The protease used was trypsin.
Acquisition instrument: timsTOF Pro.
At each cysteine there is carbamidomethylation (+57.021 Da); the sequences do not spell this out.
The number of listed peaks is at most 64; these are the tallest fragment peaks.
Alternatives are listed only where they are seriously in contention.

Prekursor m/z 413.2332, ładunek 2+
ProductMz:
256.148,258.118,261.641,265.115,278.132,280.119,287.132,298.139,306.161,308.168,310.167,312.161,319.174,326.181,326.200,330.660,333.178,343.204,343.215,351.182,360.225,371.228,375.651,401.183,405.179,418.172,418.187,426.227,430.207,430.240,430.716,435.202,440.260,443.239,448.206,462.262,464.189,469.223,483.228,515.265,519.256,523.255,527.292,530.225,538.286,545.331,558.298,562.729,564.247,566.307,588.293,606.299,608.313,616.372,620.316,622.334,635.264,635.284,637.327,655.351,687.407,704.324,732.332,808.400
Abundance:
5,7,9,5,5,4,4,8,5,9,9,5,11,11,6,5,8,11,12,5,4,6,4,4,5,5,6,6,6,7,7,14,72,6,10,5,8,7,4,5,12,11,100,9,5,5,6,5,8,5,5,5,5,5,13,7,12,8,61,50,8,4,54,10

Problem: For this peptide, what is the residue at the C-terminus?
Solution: Residue: proline (P).

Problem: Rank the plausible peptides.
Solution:
  GLQSPARP	98%

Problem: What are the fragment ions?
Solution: 343.204: y3, 440.260: y4, 527.292: y5, 655.351: y6, 326.181: y3-NH3, 319.174: y6-H2O²⁺

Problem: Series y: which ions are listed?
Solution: y3, y4, y5 and y6.